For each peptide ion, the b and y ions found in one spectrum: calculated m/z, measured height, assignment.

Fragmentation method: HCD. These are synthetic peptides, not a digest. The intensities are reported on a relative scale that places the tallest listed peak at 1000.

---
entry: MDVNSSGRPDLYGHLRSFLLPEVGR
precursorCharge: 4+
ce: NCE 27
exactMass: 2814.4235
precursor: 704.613
peak_list:
  175.119: 69  # y1+
  247.075: 488  # b2+
  279.156: 121  # y5++
  331.209: 51  # y3+
  346.143: 118  # b3+
  460.186: 49  # b4+
  460.251: 17  # y4+
  557.304: 205  # y5+
  586.333: 35  # y15+++
  668.304: 19  # b12++
  712.412: 23  # y12++
  716.021: 49  # b19+++
  728.068: 91  # y19+++
  740.923: 50  # y13++
  753.716: 51  # b20+++
  757.078: 205  # y20+++
  786.089: 474  # y21+++
  824.103: 1000  # y22+++
  857.126: 814  # y23+++
  878.996: 72  # y15++
  895.468: 881  # y24+++
  899.936: 24  # b16++
  985.036: 50  # y17++
  1073.529: 25  # b19++
  1130.071: 49  # b20++

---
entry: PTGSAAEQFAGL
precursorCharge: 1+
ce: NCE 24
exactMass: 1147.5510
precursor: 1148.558
peak_list:
  132.102: 3  # y1+
  189.123: 6  # y2+
  199.108: 7  # b2+
  256.129: 18  # b3+
  260.160: 8  # y3+
  343.161: 44  # b4+
  407.229: 34  # y4+
  414.198: 91  # b5+
  485.235: 251  # b6+
  535.287: 101  # y5+
  614.278: 533  # b7+
  664.330: 95  # y6+
  735.367: 91  # y7+
  742.337: 691  # b8+
  806.404: 60  # y8+
  889.405: 767  # b9+
  893.436: 26  # y9+
  950.458: 142  # y10+
  960.442: 1000  # b10+
  1017.464: 296  # b11+
  1051.505: 40  # y11+

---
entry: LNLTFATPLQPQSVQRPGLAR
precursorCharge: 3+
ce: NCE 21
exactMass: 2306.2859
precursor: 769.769
peak_list:
  175.119: 28  # y1+
  228.134: 398  # b2+
  341.218: 218  # b3+
  442.266: 211  # b4+
  589.334: 67  # b5+
  604.847: 43  # y11++
  660.372: 100  # b6+
  725.418: 49  # y13++
  761.419: 183  # b7+
  773.944: 1000  # y14++
  824.468: 578  # y15++
  859.987: 744  # y16++
  933.521: 714  # y17++
  984.045: 479  # y18++
  1040.587: 210  # y19++

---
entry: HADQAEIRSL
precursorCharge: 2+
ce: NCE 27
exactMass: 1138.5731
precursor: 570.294
peak_list:
  110.071: 526  # immonium H
  132.102: 8  # y1+
  209.103: 954  # b2+
  219.134: 27  # y2+
  324.130: 220  # b3+
  375.235: 88  # y3+
  452.189: 107  # b4+
  461.230: 146  # b8++
  488.319: 342  # y4+
  501.764: 9  # y9++
  504.746: 88  # b9++
  523.226: 83  # b5+
  617.362: 120  # y5+
  652.269: 242  # b6+
  688.399: 177  # y6+
  765.353: 50  # b7+
  816.457: 313  # y7+
  931.484: 1000  # y8+
  1002.521: 575  # y9+

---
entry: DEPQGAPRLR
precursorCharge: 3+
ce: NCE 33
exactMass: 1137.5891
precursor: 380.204
peak_list:
  175.119: 218  # y1+
  245.077: 94  # b2+
  271.182: 35  # y4++
  288.203: 33  # y2+
  306.701: 23  # y5++
  335.211: 378  # y6++
  399.241: 582  # y7++
  447.767: 1000  # y8++
  482.746: 7  # b9++
  541.357: 59  # y4+
  612.394: 11  # y5+
  669.415: 106  # y6+
  797.474: 52  # y7+

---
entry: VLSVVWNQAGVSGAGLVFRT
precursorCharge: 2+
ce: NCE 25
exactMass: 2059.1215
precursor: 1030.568
peak_list:
  213.160: 265  # b2+
  276.167: 154  # y2+
  300.192: 421  # b3+
  399.260: 357  # b4+
  423.235: 274  # y3+
  498.329: 219  # b5+
  522.303: 263  # y4+
  684.408: 269  # b6+
  692.409: 189  # y6+
  781.907: 193  # y15++
  798.451: 240  # b7+
  820.468: 404  # y8+
  907.500: 1000  # y9+
  1063.589: 889  # y11+
  1134.627: 757  # y12+
  1262.685: 638  # y13+
  1376.728: 833  # y14+
  1562.807: 967  # y15+
  1661.876: 625  # y16+
  1760.944: 168  # y17+

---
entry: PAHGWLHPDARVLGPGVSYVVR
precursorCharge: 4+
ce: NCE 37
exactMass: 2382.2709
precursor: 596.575
peak_list:
  169.097: 188  # b2+
  175.119: 334  # y1+
  274.187: 67  # y2+
  306.156: 70  # b3+
  373.256: 151  # y3+
  390.224: 105  # y7++
  400.204: 35  # b7++
  438.751: 57  # y8++
  467.261: 27  # y9++
  528.967: 55  # y15+++
  536.319: 139  # y4+
  549.257: 164  # b5+
  554.627: 24  # b16+++
  574.653: 30  # y16+++
  623.351: 374  # y5+
  651.388: 65  # y12++
  662.341: 198  # b6+
  669.347: 50  # b12++
  686.907: 1000  # y13++
  693.381: 66  # y19+++
  722.420: 54  # y6+
  739.068: 69  # y20+++
  744.420: 184  # y14++
  754.399: 24  # b14++
  779.441: 152  # y7+
  792.946: 914  # y15++
  799.400: 90  # b7+
  831.437: 34  # b16++
  861.476: 181  # y16++
  876.494: 87  # y8+
  918.018: 101  # y17++
  933.515: 112  # y9+
  1011.058: 44  # y18++
  1039.568: 133  # y19++
  1046.599: 64  # y10+
  1145.668: 32  # y11+

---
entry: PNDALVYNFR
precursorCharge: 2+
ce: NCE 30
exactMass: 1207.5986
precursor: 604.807
peak_list:
  175.119: 70  # y1+
  212.103: 407  # b2+
  322.187: 55  # y2+
  327.130: 614  # b3+
  398.167: 471  # b4+
  436.230: 130  # y3+
  511.251: 194  # b5+
  599.294: 784  # y4+
  610.320: 63  # b6+
  698.362: 1000  # y5+
  773.383: 10  # b7+
  811.446: 736  # y6+
  882.483: 443  # y7+
  887.426: 4  # b8+
  997.510: 679  # y8+
  1111.553: 616  # y9+